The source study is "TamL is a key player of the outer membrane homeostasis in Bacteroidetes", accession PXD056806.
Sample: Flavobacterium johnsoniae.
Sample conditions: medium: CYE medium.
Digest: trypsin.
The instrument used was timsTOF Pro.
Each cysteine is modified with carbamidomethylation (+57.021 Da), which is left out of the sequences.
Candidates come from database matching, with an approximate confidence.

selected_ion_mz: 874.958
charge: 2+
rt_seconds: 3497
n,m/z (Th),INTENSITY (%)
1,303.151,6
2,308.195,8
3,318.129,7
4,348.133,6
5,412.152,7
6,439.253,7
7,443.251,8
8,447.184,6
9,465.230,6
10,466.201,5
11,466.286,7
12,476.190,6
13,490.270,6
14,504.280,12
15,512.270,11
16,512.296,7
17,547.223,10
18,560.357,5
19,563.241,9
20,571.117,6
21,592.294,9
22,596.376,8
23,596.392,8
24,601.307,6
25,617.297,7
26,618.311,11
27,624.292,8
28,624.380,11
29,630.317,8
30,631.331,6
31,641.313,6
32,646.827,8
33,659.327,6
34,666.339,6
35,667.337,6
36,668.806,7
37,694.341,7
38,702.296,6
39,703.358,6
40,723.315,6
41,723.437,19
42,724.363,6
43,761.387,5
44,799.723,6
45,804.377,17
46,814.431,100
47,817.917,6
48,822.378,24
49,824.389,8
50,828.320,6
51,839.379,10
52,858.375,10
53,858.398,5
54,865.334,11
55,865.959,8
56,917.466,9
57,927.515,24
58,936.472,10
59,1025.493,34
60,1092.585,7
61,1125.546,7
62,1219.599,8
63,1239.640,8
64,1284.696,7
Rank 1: VLETSEYIPVGDTTPK - 90%
Mods: none; Bond coverage: 5 of 15; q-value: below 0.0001; Order not shown by the fragments: V1-T4, S5-E6, P9-V10, G11-K16
Annotation: y8+ (814.431) | b7+ (822.378) | y9+ (927.515) | b7-H2O+ (804.377) | b5-H2O+ (512.270) | y6+ (618.311) | b8-H2O+ (917.466) | precursor-H2O++ (865.959) | b4+ (443.251) | int(ETS) (318.129) | b6+ (659.327) | y11-H2O++ (601.307) | a6+ (631.331) | b6-H2O+ (641.313)